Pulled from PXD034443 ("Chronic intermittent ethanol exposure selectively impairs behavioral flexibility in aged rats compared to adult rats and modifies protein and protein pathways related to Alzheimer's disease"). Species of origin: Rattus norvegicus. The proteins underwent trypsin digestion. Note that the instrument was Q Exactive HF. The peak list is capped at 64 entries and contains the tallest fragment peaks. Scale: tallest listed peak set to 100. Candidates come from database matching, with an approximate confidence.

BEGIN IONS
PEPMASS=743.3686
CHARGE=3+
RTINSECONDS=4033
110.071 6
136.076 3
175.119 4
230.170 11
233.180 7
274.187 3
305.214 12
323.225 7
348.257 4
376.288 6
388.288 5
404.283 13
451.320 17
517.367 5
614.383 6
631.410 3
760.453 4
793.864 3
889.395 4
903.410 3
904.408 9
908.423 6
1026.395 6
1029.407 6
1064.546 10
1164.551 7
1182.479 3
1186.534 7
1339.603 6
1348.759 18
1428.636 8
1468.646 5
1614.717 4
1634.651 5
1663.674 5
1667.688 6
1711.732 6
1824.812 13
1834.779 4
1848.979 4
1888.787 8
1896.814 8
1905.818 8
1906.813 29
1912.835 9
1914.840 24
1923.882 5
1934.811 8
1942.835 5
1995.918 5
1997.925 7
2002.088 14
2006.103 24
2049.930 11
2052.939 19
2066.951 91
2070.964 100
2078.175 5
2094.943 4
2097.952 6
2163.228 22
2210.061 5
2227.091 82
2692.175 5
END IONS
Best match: (tmtpro)-VLNEEC(cam)DQNWYK(tmtpro) and a sodium ion in place of a proton (+21.982 Da), position not fixed by the fragments
Reliability: strong, 90%
Observed mass: 2227.084 Da
Peak identities: 451.320 [y1 +K(tmtpro)], 614.383 [y2 +Y], 1339.603 [y7], 1468.646 [y8 +E], 1711.732 [y10 +NE], 1824.812 [y11 +L], 404.283 [b1 +(tmtpro)-V], 517.367 [b2 +L], 631.410 [b3 +N], 760.453 [b4 +E], 1186.534 [b7 +EC(cam)D(na)], 1428.636 [b9 +QN], 1614.717 [b10 +W], 376.288 [a1], 136.076 [imm(Y)], 305.214 [whole tag]